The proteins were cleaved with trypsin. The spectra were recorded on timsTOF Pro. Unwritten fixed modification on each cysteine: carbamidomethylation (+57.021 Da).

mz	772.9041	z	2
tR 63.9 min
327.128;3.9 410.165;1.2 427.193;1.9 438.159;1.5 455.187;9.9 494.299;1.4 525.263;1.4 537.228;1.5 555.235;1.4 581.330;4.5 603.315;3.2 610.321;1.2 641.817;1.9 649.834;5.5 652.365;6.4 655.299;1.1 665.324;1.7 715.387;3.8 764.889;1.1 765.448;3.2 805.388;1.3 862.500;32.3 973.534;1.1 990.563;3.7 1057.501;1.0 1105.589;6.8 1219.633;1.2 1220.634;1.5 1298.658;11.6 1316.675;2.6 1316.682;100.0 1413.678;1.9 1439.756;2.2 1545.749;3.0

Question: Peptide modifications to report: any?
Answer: No reportable modification.

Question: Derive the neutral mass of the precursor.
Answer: 1543.794 Da = 2 × (m/z − 1.00728).

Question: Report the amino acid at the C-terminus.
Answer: That is lysine (K).

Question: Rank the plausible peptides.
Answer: DLPNDQPLASAYIK
Estimated confidence: 0.99

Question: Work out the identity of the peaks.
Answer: y12 1316.682 | y8 862.500 | y12-H2O 1298.658 | int PNDQ 455.187 | y10 1105.589 | y6 652.365 | y12-H2O++ 649.834 | y5 581.330 | int PND 327.128 | y13++ 715.387 | y9 990.563 | y7 765.448 | int PLASAY 603.315 | int PNDQPL 665.324 | y11 iso1 1220.634 | b5-H2O 537.228 | b5 555.235 | y4 494.299 | y11++ 610.321 | y11 1219.633 | y9-NH3 973.534

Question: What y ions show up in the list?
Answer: y4, y5, y6, y7, y8, y9, y10, y11, y12 and y13.

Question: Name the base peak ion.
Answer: mz=1316.682; ion=y12; description=the last 12 residues (PNDQPLASAYIK), charge 1+

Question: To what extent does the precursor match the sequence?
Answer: Since the calculated m/z is 772.9014, the error works out to +3.5 ppm.